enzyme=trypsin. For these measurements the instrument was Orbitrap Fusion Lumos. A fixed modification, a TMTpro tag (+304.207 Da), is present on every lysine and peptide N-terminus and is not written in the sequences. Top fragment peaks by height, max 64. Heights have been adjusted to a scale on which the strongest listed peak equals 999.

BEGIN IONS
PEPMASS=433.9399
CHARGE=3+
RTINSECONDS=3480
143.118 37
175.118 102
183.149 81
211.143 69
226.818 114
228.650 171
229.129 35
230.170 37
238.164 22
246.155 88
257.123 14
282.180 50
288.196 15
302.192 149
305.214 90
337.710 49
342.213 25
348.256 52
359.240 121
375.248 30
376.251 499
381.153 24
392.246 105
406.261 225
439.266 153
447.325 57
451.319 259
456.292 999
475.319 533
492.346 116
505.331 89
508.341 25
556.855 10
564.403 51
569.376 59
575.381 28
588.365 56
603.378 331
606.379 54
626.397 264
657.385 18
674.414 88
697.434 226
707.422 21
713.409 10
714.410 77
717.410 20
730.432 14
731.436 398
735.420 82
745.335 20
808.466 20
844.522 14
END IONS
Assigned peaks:
y(1): 175.118
y(2): 246.155
y(3): 359.240
y(4): 456.292
y(4)++: 228.650
y(5): 569.376
y(6): 626.397
y(7): 697.434
b(1): 376.251
b(2): 475.319
b(3): 603.378
b(4): 674.414
b(5): 731.436
b(6): 844.522
y(2)-NH3: 229.129
y(3)-NH3: 342.213
y(4)-NH3: 439.266
y(8)-NH3: 808.466
b(4)-NH3: 657.385
b(5)-NH3: 714.410
a(1): 348.256
a(2): 447.325
a(3): 575.381
IP-CO internal: 183.149
IP internal: 211.143
QAG internal: 257.123
PLA internal: 282.180
cleaved tag: 305.214
Best match: AVQAGIPLAR (high)
Formula: C52[13C]7H103N15[15N]2O15 | Share of listed intensity explained: 74% | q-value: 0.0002 | Order not shown by the fragments: none